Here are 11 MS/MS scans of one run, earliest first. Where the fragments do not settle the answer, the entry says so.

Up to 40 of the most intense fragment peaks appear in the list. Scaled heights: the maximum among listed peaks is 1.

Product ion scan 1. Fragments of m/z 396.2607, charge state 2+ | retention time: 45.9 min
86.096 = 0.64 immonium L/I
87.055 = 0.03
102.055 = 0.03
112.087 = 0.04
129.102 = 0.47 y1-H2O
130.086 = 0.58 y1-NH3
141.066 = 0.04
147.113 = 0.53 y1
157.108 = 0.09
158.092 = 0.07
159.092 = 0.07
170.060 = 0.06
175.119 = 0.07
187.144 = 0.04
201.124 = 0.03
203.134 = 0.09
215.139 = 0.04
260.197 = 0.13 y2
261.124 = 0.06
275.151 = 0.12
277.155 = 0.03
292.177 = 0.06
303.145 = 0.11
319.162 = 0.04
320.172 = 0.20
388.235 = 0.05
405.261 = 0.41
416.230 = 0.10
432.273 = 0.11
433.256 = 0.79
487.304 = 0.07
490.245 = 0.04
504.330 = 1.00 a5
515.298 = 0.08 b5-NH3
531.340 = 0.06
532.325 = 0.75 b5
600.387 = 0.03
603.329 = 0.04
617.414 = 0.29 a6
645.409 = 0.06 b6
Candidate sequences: {"KAFKGLK": 0.30}
Measured neutral mass: 790.507 Da

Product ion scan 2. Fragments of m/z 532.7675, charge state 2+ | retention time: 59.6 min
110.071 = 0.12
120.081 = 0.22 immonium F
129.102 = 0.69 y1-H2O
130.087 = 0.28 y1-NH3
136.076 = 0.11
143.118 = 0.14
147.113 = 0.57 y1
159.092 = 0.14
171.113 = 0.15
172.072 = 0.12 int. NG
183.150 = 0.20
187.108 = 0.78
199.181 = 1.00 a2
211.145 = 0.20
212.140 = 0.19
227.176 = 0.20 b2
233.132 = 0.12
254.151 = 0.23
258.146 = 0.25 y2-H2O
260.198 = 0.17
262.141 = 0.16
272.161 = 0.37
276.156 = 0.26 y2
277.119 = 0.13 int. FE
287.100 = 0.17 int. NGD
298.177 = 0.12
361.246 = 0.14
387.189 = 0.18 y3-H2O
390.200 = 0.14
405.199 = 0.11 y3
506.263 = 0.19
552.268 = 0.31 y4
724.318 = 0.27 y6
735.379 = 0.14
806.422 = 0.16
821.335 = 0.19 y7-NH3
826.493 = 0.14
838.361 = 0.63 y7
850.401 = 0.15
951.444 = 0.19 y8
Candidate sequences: {"LLNGDFEEK": 0.99}
Molecular formula: C47H73N11O17
Monoisotopic mass: 1063.5186 Da
Mass error: +1.7 ppm
Cleavages seen: 7 of 8
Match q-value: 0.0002
Species: Fusobacterium nucleatum
Measured neutral mass: 1063.520 Da

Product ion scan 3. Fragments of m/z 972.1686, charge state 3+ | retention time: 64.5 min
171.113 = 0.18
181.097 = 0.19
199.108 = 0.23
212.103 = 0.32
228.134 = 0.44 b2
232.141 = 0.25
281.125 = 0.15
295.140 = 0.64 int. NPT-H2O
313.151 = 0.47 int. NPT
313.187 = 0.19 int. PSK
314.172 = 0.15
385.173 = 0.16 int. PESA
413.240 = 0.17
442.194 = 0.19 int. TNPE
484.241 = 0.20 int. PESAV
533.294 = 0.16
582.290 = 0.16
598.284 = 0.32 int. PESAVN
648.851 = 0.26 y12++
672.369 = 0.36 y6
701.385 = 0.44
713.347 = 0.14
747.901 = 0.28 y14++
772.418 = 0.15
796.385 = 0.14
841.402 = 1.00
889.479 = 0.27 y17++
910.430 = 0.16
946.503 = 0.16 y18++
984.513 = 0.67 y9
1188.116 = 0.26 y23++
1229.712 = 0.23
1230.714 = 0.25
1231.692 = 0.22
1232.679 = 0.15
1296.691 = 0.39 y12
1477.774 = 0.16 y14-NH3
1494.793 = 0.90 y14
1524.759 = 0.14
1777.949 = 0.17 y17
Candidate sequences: {"INPTNPESAVNPSVPTPSKPTNPTNNVK": 0.90}
Molecular formula: C125H204N36O44
Monoisotopic mass: 2913.4832 Da
Mass error: +0.3 ppm
Cleavages seen: 8 of 27
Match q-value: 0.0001
Species: Fusobacterium nucleatum
Measured neutral mass: 2913.484 Da

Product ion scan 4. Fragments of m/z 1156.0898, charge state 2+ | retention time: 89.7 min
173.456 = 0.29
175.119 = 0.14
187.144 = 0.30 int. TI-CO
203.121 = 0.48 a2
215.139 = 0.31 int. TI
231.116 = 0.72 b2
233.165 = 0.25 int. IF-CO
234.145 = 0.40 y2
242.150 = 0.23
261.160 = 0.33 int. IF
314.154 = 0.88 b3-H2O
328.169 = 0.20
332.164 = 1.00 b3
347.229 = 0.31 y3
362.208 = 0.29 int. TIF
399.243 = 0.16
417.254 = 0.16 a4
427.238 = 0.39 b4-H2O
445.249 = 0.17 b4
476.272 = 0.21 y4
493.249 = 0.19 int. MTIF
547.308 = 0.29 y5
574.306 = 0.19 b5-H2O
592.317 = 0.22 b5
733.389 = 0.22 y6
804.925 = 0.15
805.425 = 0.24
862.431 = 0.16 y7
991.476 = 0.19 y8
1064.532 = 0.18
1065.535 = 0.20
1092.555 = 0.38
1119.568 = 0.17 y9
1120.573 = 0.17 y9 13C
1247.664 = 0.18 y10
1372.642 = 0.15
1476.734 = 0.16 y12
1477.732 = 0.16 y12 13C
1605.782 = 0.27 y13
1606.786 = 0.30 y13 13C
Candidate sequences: {"VMTIFIENDKKEEWAELSK as its M+1 isotope": 0.90}
Molecular formula: C104H164N24O33S
Monoisotopic mass: 2309.1613 Da
Cleavages seen: 15 of 18
Measured neutral mass: 2310.165 Da (M+1 peak)

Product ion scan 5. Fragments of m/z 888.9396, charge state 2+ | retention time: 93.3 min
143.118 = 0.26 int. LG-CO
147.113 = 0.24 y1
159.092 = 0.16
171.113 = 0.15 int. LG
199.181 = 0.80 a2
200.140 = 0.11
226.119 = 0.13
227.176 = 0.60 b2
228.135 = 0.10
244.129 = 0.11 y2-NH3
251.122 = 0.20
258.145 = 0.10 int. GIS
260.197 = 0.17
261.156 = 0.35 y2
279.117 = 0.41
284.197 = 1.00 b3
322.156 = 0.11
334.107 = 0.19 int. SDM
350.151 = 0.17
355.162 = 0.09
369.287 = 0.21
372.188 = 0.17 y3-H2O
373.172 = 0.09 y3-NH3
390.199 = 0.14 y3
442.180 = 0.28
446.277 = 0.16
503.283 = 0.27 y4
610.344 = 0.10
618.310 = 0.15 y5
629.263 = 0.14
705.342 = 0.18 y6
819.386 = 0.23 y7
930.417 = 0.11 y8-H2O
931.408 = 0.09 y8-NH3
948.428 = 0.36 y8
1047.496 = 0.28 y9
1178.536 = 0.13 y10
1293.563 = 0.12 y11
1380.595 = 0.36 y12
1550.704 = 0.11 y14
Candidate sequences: {"ILGISDMVENSDLENK": 0.99}
Molecular formula: C74H125N19O29S
Monoisotopic mass: 1775.8611 Da
Mass error: +2.0 ppm
Cleavages seen: 14 of 15
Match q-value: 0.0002
Species: Fusobacterium nucleatum
Measured neutral mass: 1775.865 Da

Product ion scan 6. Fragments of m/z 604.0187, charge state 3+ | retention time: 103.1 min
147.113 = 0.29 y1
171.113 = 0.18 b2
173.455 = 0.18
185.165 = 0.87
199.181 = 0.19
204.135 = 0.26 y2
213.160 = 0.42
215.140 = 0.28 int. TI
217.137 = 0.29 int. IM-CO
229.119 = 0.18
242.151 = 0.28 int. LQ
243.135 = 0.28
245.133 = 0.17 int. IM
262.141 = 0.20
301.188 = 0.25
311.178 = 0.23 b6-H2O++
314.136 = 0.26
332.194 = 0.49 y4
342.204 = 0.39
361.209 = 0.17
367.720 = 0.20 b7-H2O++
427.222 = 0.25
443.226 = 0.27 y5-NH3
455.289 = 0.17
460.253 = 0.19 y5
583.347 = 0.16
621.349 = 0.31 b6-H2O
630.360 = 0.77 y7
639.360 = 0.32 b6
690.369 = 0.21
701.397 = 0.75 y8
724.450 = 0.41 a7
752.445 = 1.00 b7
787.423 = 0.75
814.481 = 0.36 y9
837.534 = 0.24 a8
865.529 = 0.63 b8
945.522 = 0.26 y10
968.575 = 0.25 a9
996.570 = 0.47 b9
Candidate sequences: {"GLRNPTIIMLAGLQGAGK": 0.99}
Molecular formula: C79H140N24O22S
Monoisotopic mass: 1809.0295 Da
Mass error: +2.6 ppm
Cleavages seen: 11 of 17
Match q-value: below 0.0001
Species: Fusobacterium nucleatum
Measured neutral mass: 1809.034 Da

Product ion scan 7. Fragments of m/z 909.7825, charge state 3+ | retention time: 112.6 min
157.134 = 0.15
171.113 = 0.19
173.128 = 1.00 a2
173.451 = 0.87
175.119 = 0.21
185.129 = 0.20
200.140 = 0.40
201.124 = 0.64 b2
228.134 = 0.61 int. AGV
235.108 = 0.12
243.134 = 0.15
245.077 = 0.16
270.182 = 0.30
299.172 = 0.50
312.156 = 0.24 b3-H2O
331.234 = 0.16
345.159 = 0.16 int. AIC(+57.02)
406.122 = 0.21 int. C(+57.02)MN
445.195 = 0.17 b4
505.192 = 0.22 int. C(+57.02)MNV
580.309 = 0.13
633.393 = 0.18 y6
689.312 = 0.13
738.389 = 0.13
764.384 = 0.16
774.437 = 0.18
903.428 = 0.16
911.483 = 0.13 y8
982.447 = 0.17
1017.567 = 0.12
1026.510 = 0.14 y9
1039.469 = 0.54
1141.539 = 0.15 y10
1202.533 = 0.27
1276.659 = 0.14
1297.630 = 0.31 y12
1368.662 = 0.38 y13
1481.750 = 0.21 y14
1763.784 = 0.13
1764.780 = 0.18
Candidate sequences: {"TVEDIAIC(+57.02)MNVIAGVDDYDATVSKK": 0.90}
Molecular formula: C116H191N29O42S2
Monoisotopic mass: 2726.3143 Da
Mass error: +4.2 ppm
Cleavages seen: 9 of 24
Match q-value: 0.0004
Species: Fusobacterium nucleatum
Measured neutral mass: 2726.326 Da

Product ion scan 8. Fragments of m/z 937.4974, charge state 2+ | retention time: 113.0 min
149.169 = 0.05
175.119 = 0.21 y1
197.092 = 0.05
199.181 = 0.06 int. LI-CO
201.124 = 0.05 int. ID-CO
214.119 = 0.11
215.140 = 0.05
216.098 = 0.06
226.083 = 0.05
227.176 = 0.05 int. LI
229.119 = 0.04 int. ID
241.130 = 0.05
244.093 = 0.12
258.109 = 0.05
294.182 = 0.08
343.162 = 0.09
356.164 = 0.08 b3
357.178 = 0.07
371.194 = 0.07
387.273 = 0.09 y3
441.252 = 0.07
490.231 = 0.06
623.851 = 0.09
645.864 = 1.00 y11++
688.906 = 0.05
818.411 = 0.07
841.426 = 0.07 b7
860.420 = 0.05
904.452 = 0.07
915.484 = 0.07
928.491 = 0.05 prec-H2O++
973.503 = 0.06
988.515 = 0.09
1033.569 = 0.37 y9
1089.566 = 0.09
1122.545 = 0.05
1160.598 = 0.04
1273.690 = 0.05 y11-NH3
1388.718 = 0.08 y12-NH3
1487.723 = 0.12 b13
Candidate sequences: {"(-17.03)-QMLIDTRPTTFAELVR": 0.90}
Molecular formula: C83H136N22O25S
Monoisotopic mass: 1872.9768 Da
Mass error: +1.9 ppm
Cleavages seen: 5 of 15
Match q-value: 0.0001
Species: Fusobacterium nucleatum
Measured neutral mass: 1872.980 Da

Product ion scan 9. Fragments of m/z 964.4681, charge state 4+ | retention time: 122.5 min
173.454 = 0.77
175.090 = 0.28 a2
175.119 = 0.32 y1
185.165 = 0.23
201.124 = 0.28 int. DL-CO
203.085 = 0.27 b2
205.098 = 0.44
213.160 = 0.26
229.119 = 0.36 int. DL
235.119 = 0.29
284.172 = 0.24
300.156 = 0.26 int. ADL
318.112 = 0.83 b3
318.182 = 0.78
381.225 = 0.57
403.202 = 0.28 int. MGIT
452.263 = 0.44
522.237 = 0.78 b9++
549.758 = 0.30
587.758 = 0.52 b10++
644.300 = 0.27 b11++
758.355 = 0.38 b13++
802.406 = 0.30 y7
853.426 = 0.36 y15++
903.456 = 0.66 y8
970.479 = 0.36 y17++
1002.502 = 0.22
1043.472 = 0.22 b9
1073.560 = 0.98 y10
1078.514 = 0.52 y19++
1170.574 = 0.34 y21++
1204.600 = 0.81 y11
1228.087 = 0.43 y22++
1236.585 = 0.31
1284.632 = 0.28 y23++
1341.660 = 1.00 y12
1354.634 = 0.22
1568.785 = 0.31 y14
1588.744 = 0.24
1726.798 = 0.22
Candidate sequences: {"MADLTMKDHMILDALTDAYHNIHMGITAENIAER": 0.99}
Molecular formula: C164H264N46O53S4
Monoisotopic mass: 3853.8260 Da
Mass error: +4.5 ppm
Cleavages seen: 17 of 33
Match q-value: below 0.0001
Species: Fusobacterium nucleatum
Measured neutral mass: 3853.843 Da

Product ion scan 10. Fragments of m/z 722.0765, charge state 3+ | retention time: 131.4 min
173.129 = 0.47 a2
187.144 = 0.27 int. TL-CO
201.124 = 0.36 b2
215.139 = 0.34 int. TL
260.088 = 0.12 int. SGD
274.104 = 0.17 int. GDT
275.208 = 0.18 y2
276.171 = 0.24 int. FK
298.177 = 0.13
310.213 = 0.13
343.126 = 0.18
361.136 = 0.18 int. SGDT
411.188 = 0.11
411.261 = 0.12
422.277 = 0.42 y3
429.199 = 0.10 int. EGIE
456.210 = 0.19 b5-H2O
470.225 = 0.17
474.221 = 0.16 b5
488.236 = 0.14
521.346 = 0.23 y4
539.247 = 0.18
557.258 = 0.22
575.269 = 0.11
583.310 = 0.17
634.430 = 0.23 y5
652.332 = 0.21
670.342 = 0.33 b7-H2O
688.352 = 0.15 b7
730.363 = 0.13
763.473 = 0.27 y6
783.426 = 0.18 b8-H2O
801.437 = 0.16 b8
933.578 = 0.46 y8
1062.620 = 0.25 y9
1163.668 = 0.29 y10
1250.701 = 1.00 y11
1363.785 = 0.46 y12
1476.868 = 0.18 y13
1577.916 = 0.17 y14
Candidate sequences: {"LSGDTLTLISTEGIELVFKK": 0.99}
Molecular formula: C98H166N22O32
Monoisotopic mass: 2163.2039 Da
Mass error: +1.8 ppm
Cleavages seen: 14 of 19
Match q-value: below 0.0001
Species: Fusobacterium nucleatum
Measured neutral mass: 2163.208 Da

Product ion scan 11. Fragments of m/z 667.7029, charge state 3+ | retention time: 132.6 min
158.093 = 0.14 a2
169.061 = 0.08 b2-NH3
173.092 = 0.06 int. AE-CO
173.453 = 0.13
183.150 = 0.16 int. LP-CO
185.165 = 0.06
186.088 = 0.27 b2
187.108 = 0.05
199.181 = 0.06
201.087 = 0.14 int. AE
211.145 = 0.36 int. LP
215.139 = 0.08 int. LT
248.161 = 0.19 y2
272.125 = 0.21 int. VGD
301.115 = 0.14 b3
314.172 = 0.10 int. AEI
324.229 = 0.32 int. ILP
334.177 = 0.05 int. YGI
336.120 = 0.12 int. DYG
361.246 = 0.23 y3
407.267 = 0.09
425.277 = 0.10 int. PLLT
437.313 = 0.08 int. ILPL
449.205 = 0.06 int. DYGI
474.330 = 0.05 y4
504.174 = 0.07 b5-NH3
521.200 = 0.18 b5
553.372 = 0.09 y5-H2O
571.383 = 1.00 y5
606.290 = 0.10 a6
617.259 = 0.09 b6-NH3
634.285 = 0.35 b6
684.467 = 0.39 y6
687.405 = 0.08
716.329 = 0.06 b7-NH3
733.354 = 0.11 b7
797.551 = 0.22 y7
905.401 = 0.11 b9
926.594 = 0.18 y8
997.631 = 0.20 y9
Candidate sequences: {"NADYGIVGDVAEILPLLTK": 0.99}
Molecular formula: C91H149N21O29
Monoisotopic mass: 2000.0830 Da
Mass error: +1.9 ppm
Cleavages seen: 14 of 18
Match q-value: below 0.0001
Species: Fusobacterium nucleatum
Measured neutral mass: 2000.087 Da

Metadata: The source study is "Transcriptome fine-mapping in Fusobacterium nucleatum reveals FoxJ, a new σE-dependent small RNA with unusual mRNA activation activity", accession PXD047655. Sample from Fusobacterium nucleatum subsp. nucleatum ATCC 23726. Experimental condition: strain: ATCC 23726; material: cells; genome: NZ_CP028109.1. Digestion was done with trypsin. Note that the data were acquired on Orbitrap Fusion with HCD fragmentation.